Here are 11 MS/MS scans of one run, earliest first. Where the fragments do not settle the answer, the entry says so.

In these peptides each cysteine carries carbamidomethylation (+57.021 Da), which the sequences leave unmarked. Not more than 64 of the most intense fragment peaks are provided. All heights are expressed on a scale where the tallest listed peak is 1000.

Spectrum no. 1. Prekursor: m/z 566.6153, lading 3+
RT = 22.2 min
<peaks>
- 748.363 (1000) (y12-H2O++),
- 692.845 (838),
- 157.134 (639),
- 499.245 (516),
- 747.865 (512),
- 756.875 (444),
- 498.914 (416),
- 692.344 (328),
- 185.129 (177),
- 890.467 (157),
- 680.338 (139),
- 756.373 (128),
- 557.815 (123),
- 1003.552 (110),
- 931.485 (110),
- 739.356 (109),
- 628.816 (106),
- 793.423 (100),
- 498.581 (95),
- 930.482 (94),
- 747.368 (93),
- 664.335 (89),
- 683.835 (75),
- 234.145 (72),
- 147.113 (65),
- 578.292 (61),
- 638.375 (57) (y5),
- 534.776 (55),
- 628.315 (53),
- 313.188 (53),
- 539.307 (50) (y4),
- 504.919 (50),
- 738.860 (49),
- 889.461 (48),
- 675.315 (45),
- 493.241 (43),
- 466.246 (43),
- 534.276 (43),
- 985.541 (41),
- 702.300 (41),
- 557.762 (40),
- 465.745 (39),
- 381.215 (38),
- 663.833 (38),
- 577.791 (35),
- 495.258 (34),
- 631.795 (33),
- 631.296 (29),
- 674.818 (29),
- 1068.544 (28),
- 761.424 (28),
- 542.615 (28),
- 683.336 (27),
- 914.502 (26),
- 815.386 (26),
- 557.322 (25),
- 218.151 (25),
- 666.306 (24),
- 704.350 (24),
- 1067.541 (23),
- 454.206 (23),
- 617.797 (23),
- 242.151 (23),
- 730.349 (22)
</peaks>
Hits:
1. SPCKEEETVVQVHR (60%)
Probable second peptide in the scan: AIQGATSHHLGQNFSK, charge 3, m/z 565.96; its peaks: y1 147.113, b2 185.129, y2 234.145, b3 313.188, y3 381.215, y4 495.258, y6 680.338, y7 793.423, y8 930.482, y9 1067.541

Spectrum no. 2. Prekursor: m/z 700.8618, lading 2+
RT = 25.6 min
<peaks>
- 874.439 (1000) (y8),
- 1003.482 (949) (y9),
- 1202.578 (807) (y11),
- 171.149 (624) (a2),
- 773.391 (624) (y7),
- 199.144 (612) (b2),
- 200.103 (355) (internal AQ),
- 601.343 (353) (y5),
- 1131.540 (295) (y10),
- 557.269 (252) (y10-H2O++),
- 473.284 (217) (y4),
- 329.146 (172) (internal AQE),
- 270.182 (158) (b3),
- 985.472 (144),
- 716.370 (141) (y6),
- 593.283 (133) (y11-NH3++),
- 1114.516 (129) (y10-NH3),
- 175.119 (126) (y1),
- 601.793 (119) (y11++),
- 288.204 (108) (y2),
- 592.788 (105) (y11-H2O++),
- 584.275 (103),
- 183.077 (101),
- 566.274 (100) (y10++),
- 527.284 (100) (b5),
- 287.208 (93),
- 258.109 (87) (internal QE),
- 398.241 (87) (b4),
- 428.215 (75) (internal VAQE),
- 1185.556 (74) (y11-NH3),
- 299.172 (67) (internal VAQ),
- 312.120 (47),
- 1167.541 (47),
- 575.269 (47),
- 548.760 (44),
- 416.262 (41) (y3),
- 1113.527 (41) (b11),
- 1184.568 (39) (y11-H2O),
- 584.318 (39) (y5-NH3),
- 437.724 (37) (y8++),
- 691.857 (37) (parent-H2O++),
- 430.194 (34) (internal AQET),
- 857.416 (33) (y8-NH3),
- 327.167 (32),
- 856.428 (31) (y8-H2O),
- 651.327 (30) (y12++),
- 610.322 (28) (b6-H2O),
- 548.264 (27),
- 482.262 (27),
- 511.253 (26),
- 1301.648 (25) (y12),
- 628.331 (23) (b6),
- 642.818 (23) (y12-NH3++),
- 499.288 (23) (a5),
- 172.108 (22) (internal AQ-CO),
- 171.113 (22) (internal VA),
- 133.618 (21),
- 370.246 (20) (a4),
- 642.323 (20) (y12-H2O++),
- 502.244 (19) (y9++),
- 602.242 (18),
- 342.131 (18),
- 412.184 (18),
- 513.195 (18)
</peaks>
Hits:
1. VVAQETGDQGQLR (99%)
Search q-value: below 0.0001

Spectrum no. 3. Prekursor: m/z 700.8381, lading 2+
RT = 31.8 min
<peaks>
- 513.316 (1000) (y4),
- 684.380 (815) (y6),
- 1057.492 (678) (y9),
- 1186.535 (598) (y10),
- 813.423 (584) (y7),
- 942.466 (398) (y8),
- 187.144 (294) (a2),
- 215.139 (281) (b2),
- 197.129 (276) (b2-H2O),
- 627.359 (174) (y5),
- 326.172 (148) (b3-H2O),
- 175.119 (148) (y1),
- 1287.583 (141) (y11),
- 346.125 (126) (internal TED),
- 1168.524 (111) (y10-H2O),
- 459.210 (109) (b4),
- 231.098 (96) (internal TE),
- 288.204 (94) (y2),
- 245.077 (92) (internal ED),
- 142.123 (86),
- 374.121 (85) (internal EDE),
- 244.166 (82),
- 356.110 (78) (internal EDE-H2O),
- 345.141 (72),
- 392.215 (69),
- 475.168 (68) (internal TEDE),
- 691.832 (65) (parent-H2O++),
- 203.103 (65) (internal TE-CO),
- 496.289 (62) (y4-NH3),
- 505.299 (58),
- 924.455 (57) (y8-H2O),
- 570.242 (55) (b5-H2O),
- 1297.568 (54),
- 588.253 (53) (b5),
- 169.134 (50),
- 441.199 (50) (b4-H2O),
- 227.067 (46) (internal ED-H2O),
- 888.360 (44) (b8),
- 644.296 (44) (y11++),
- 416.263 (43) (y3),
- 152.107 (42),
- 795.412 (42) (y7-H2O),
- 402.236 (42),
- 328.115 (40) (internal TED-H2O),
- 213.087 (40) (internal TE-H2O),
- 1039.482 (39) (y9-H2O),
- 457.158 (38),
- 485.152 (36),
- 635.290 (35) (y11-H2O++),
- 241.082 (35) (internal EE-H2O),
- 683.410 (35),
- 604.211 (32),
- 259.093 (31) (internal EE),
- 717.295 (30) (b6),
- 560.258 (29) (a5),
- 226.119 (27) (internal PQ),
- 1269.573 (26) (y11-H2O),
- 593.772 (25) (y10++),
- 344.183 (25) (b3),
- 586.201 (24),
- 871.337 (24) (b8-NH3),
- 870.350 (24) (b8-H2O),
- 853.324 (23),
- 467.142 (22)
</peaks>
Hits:
1. LTEDEEGNPQLR (99%)
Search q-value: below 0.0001

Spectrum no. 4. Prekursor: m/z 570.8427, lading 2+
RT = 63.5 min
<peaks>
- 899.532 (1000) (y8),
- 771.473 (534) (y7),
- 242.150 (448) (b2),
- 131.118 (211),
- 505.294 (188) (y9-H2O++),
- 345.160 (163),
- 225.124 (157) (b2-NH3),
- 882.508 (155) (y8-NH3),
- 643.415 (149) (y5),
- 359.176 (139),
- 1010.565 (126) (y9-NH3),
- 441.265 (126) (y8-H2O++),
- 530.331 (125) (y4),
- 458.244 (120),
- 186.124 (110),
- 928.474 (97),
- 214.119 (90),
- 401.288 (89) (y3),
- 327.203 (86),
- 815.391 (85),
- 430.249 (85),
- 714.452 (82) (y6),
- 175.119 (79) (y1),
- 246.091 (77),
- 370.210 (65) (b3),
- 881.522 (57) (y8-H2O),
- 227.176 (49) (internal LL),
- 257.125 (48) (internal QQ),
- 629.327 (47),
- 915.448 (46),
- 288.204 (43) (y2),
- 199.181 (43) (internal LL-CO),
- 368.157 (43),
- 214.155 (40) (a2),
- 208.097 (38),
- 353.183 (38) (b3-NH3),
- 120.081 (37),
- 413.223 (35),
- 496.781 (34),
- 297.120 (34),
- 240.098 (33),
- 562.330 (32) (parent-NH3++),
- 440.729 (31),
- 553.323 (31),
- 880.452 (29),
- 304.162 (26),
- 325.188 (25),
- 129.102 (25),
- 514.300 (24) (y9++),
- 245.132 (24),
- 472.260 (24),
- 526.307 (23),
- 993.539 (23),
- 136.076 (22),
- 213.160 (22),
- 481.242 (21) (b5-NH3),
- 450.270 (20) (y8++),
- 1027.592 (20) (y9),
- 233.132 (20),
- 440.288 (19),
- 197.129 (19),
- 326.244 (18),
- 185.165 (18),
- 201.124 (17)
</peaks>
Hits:
1. LQQGALELLR (99%)
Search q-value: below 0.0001

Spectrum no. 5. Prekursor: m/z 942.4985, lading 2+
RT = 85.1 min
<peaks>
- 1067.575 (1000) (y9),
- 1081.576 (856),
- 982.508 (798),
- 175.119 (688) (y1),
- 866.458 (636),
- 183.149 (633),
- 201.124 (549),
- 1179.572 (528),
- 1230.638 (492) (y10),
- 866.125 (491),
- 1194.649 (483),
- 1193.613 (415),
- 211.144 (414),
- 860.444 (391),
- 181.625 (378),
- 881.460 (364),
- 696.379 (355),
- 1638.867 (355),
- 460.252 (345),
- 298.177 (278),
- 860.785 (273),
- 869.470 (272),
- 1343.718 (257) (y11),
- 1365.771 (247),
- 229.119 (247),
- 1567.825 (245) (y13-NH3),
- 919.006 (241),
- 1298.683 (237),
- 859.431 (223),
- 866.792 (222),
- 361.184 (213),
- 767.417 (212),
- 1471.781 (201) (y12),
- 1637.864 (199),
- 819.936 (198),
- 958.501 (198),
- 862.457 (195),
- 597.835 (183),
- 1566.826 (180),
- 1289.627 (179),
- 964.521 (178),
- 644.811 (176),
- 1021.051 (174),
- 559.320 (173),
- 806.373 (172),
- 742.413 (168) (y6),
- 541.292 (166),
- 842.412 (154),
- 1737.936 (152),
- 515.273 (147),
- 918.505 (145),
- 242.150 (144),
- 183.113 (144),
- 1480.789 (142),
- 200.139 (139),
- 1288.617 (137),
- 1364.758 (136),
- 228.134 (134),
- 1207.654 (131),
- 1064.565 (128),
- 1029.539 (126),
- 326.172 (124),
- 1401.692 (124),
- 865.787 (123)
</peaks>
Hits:
1. GQNIQLYPEVPEVLER (90%)
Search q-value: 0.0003
Probable second peptide in the scan: EVPISNGSGFVVASDGLIVTNAHVVADR, charge 3, m/z 941.83; its peaks: b2 229.119, b3 326.172, y3 361.184, y4 460.252, y5 559.320, y6 696.379, y7 767.417, y8 881.460, y9 982.508, y10 1081.576, y13 1364.758, y15 1566.826, y16 1637.864

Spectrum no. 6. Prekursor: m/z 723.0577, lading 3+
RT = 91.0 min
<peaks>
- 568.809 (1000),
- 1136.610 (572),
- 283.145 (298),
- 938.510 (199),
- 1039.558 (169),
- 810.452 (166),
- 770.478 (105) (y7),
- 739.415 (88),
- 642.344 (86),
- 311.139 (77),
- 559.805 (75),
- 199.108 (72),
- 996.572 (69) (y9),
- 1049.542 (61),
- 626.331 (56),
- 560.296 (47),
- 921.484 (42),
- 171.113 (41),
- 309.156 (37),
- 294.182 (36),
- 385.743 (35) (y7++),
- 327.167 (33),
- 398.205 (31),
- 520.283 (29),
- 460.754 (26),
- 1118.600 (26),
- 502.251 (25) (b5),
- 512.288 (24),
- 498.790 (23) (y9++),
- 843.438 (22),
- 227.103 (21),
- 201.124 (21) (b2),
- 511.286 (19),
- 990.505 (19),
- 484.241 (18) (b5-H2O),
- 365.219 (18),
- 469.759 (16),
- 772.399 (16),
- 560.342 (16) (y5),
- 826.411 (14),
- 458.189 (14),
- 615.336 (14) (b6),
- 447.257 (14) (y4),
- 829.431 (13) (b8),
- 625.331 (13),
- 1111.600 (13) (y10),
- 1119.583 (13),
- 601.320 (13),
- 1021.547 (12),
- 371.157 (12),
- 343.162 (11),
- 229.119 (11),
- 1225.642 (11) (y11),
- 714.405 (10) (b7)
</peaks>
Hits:
1. ISDSVLVDINDPEPLIQTAK (90%)
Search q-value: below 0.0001 | From protein: T-complex protein 1 subunit epsilon (Cct5, G3H7K5)

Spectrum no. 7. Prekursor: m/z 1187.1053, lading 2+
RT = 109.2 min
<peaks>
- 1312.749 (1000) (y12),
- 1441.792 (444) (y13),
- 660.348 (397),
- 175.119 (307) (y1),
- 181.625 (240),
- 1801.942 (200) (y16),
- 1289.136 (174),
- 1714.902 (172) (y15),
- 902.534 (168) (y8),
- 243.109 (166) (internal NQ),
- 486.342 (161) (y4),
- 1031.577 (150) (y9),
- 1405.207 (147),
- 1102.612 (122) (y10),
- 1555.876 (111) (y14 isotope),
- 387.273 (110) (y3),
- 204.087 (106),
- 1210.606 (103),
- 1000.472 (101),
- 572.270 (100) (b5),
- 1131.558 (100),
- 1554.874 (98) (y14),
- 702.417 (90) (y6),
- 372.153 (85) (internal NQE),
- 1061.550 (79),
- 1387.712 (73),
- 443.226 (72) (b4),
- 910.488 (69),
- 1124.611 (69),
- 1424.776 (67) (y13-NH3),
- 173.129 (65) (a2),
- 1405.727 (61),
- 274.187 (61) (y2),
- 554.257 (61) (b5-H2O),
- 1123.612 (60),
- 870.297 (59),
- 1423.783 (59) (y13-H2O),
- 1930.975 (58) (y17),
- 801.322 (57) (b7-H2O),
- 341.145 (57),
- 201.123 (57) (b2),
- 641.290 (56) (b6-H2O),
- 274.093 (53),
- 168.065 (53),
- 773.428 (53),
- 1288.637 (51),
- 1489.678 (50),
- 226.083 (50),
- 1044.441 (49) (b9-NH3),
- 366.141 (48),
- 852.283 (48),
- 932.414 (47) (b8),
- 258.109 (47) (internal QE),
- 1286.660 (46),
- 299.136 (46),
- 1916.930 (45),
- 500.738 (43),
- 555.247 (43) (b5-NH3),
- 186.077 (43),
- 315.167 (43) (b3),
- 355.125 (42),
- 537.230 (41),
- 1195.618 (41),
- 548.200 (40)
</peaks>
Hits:
1. SINQESCIEPLAESITDVLVR (99%)
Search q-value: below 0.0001

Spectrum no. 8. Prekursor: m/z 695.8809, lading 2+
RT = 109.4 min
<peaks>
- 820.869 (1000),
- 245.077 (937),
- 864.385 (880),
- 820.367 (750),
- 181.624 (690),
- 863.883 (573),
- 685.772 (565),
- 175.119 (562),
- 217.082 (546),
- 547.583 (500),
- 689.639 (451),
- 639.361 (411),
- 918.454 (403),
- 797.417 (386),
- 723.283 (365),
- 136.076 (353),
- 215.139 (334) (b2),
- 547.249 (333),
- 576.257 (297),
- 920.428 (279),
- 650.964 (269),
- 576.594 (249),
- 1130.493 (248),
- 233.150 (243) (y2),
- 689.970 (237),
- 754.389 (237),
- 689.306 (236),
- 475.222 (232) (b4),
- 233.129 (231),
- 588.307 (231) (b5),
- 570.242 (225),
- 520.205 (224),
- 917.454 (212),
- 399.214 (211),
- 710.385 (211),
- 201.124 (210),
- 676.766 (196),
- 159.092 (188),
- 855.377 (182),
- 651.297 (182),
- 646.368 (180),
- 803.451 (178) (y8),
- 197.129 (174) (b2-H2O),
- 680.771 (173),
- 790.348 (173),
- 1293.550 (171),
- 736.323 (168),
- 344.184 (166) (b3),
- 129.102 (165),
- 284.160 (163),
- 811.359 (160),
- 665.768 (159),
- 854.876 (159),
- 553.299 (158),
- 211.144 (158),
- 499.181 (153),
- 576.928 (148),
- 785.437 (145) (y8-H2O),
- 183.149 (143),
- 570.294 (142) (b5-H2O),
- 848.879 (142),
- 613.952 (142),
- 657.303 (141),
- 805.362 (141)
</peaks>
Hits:
1. LTEMLPSVSSILT (90%)
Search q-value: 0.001 | From protein: Geranylgeranyl transferase type-2 subunit alpha (Rabggta, G3HDD1)

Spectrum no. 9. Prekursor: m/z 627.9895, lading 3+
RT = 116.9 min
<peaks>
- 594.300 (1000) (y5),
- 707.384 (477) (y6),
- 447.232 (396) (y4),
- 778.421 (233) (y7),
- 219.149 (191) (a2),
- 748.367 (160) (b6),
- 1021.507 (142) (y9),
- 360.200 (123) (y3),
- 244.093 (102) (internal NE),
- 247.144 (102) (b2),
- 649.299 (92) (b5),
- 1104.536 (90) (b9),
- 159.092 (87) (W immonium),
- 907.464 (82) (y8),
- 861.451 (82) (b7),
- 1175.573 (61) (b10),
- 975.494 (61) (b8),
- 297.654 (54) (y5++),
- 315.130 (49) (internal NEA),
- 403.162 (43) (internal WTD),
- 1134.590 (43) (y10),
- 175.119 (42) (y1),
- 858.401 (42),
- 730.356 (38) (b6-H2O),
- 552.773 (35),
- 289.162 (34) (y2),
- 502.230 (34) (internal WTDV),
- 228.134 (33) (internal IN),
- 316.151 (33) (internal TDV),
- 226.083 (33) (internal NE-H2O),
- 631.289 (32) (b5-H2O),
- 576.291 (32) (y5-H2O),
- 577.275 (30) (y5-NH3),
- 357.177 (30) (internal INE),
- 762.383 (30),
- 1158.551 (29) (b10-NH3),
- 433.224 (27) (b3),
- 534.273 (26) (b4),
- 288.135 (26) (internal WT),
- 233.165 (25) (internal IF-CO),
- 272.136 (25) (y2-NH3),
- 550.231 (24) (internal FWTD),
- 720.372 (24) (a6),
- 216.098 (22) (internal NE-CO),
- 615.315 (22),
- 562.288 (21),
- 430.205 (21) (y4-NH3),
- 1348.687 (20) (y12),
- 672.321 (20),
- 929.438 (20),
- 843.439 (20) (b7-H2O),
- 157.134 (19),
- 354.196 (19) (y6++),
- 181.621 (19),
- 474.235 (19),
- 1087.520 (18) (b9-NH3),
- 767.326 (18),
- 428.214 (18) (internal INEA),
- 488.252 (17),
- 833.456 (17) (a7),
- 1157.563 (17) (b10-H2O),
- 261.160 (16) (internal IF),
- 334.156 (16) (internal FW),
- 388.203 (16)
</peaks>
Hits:
1. VFWTDVINEAIFSANR (99%)
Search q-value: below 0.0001

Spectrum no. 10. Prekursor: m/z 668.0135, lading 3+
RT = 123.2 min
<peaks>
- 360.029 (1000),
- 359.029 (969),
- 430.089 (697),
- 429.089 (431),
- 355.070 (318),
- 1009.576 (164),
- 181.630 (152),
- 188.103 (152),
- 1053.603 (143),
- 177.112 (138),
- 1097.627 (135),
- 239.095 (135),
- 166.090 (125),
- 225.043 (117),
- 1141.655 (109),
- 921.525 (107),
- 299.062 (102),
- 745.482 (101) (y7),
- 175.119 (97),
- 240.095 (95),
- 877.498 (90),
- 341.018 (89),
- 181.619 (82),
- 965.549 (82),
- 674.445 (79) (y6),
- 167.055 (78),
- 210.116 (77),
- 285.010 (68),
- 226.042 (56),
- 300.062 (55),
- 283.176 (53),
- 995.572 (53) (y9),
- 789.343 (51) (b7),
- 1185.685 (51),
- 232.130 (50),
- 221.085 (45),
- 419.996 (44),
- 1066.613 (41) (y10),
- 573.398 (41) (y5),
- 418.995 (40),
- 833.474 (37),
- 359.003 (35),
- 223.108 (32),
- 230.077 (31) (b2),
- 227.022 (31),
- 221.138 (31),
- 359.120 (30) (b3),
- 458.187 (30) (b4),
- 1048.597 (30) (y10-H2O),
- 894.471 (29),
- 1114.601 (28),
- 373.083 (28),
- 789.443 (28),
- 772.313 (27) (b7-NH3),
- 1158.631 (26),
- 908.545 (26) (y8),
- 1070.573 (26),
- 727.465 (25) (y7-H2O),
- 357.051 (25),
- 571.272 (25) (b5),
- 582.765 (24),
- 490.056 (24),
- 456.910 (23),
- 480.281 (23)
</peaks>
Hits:
1. DNEVLM(+15.99)AFASYATIVLTK (90%)
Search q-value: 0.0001

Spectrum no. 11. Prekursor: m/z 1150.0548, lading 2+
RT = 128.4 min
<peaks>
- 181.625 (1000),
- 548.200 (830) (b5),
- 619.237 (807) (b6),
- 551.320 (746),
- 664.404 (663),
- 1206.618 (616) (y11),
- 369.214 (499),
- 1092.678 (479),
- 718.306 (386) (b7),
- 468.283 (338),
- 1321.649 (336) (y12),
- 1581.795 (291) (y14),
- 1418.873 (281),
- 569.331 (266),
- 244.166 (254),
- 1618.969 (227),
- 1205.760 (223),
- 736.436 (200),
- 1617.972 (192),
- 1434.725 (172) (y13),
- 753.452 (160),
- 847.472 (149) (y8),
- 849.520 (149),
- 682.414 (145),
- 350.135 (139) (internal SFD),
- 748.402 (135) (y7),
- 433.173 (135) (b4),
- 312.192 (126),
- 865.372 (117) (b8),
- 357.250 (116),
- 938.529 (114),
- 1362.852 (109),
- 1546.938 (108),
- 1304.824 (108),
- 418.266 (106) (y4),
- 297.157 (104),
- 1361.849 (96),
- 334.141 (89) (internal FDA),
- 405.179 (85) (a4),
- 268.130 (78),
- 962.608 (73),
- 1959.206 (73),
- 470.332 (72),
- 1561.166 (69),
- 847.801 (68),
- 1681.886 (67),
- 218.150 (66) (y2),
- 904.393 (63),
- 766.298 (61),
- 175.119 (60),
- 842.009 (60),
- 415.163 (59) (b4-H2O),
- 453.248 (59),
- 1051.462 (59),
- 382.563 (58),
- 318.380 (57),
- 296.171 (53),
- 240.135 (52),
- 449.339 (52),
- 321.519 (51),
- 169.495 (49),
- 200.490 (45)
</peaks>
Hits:
1. (-17.03)-QSSFDAVFLDPFDVCGLTVAK (99%)
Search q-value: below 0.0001

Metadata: Species sampled: Cricetulus griseus. Sample details: strain: CHO-K1GS (non-antibody producing); material: cell pellet; medium: CD FortiCHO with 4 mM L-glutamine; treatment: cycloheximide before harvest; dose: 100 µg/ml for 5 min; time: 96 h (exponential phase). Proteins were proteolysed with trypsin. Fragmentation by HCD; spectra measured on Orbitrap Eclipse.